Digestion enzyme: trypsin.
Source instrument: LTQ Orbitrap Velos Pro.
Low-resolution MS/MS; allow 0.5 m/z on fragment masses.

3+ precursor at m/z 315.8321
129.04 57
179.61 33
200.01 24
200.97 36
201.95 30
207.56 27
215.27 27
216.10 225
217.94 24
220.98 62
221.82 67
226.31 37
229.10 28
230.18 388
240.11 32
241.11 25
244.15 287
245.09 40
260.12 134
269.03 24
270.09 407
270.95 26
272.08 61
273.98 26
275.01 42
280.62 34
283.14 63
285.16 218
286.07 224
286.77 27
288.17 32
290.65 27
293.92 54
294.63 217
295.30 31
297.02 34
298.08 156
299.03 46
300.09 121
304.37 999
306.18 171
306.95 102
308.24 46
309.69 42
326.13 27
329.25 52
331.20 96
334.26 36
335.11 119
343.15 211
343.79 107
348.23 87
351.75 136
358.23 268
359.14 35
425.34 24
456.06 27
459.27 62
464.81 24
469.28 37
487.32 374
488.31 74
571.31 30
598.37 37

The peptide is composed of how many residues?
Number of residues: 8.

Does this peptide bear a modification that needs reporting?
No, none.

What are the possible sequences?
KMAQENPK (98%)

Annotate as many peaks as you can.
{"y2+ +PK": 244.15, "y3+ +N": 358.23, "y4+ +E": 487.32, "y6++ +AQ": 343.79, "b2+ +KM": 260.12, "b3+ +A": 331.20, "b4+ +Q": 459.27, "b4++": 230.18, "b5++ +E": 294.63, "b6++ +N": 351.75, "y3+ isotope": 359.14, "y4+ isotope": 488.31}